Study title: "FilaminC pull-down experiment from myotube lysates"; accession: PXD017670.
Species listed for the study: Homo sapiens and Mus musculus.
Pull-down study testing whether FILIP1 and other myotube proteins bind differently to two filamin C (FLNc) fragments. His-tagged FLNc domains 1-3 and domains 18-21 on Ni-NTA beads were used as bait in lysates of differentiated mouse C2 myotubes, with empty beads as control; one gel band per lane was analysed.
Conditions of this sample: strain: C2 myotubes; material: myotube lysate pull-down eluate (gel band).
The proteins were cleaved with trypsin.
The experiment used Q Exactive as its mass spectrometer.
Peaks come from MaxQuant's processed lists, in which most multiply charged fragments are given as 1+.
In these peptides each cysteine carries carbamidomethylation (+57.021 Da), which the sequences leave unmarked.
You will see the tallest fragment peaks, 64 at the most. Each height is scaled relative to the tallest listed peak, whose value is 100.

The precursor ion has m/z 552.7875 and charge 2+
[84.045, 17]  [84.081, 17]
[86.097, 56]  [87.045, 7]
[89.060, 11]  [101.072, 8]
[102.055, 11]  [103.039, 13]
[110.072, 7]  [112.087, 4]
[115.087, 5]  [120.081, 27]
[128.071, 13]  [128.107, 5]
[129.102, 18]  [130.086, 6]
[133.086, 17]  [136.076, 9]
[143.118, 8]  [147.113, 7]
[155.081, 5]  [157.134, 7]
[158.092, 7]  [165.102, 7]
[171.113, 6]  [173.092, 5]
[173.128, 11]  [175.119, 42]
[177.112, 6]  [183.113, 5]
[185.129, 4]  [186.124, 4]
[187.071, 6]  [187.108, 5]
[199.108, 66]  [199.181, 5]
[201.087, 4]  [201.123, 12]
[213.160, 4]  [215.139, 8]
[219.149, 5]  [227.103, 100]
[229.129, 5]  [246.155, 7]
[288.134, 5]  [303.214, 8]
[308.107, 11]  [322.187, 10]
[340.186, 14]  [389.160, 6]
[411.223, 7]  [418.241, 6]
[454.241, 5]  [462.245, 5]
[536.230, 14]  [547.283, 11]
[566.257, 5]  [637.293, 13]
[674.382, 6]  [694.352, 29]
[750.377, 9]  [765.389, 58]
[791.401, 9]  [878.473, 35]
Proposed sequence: [+26.0157]-AEIAFEDRK
Estimated confidence: 80%
Fragment assignments: imm. E-18 at 84.045; imm. K-17 at 84.081; imm. L/I at 86.097; imm. E at 102.055; imm. R-17 at 112.087; imm. F at 120.081; y1-18 at 129.102; y1-17 at 130.086; y1 at 147.113; internal IA-28 at 157.134; internal IA at 185.129; a2 at 199.108; b2 at 227.103; y2 at 303.214; b3 at 340.186; b4 at 411.223; y3 at 418.241; y4 at 547.283; y5 at 694.352; y6 at 765.389; y7 at 878.473